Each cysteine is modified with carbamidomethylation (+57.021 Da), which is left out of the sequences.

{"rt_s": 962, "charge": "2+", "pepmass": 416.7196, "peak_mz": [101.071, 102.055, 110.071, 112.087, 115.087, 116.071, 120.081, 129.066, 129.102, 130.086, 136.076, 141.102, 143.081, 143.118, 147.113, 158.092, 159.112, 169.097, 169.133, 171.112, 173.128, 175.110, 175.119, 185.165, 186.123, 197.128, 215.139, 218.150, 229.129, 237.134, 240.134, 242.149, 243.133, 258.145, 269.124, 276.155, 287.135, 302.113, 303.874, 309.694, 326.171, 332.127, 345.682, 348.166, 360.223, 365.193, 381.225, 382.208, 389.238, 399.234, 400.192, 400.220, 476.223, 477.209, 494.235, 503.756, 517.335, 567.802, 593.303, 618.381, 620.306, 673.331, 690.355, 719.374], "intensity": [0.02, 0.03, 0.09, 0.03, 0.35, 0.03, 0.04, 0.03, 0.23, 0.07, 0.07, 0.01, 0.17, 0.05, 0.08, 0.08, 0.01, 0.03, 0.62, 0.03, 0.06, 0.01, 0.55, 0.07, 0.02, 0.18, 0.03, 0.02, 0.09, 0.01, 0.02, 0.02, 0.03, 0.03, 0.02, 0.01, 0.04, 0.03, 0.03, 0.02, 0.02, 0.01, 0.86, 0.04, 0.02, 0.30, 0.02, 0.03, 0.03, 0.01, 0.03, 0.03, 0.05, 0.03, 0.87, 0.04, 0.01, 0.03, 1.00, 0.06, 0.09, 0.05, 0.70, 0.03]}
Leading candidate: AAPVEW(kyn)R
Conf.: 0.90
Molecular formula: C37H57N11O11
Precursor mass error: +0.9 ppm
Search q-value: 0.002
Species: Homo sapiens
Precursor neutral mass: 831.425 Da
Stretches of unproven order: none
Annotated peaks: 593.303 (y4+) | 494.235 (y3+) | 345.682 (y5++) | 690.355 (y5+) | 169.133 (internal PV-CO) | 175.119 (y1+) | 115.087 (a2+) | 365.193 (y2+) | 197.128 (internal PV) | 143.081 (b2+) | 158.092 (y1-NH3+) | 476.223 (y3-H2O+) | 673.331 (y5-NH3+) | 348.166 (y2-NH3+) | 477.209 (y3-NH3+) | 169.097 (internal AP) | 112.087 (imm. R-NH3) | 102.055 (imm. E) | 240.134 (b3+) | 326.171 (internal PVE) | 141.102 (internal AP-CO)

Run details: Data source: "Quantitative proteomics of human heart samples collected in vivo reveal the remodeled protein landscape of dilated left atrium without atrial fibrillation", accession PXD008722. The biological material was derived from Homo sapiens. Conditions of this sample: material: right atrium biopsy; clinical group: mitral valve regurgitation; fraction: 2. Cleaved with trypsin. Instrument and fragmentation method: Q Exactive, HCD.